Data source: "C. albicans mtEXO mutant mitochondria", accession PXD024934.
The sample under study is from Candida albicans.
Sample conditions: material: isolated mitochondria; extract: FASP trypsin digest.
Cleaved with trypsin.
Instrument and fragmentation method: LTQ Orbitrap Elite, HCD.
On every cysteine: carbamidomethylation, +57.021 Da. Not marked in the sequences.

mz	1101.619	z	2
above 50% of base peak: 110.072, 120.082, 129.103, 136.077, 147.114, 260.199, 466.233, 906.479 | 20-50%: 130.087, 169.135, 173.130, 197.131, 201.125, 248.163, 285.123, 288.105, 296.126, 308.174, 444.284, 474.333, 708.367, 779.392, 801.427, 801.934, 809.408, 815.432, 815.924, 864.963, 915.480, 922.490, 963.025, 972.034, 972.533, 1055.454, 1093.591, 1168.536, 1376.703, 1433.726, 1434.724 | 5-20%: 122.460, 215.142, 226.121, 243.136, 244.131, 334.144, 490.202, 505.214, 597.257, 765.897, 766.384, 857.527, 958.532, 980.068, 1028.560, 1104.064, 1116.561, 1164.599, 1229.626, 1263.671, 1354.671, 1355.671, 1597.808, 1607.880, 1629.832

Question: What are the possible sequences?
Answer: KDMDIVREEIFGPVVTLIK (0.99)

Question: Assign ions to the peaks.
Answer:
  120.08 imm. F
  129.10 y1-H2O
  130.09 y1-NH3
  147.11 y1
  226.12 b2-H2O
  244.13 b2
  260.20 y2
  474.33 y4
  490.20 b4
  708.37 b12-H2O^2
  765.90 b13^2
  815.43 b14^2
  864.96 b15^2
  906.48 b16-H2O^2
  915.48 b16^2
  963.03 b17-H2O^2
  972.03 b17^2
  972.53 b17^2 isotope
  980.07 y17^2
  1028.56 b18^2
  1116.56 b9
  1229.63 b10
  1376.70 b11
  1433.73 b12
  1434.72 b12 isotope
  1629.83 b14

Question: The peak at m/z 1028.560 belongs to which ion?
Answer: The ion observed at m/z 1028.560 is b18^2. It represents the first 18 residues (KDMDIVREEIFGPVVTLI), charge 2+.